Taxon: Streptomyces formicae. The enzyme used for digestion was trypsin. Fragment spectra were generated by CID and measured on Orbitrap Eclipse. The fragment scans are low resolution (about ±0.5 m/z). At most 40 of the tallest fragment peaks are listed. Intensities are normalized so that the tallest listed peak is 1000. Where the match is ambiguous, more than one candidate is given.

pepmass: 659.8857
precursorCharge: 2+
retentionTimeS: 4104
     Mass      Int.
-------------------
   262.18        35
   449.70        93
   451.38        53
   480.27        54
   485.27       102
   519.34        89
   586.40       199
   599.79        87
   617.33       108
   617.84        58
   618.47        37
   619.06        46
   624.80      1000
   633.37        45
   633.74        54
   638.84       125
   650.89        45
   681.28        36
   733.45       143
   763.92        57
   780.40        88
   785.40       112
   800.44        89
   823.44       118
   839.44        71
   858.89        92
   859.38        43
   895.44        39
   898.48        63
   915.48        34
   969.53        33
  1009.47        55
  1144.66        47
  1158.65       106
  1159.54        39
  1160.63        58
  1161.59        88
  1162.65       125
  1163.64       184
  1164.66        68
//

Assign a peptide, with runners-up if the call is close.
(tmtpro)-VDVDGVAALR
Confidence in the match: 0.99
Runners-up: none in contention

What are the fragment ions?
586.40 is y6 | 800.44 is y8 | 915.48 is y9 | 519.34 is b2 | 733.45 is b4 | 1144.66 is b9 | 898.48 is y9-NH3 | 650.89 is parent-H2O++

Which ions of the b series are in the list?
b2, b4 and b9.

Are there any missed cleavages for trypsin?
Zero missed sites.

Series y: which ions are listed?
y6, y8 and y9.

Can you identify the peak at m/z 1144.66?
m/z 1144.66 is labelled b9, which refers to the first 9 residues (VDVDGVAAL), charge 1+.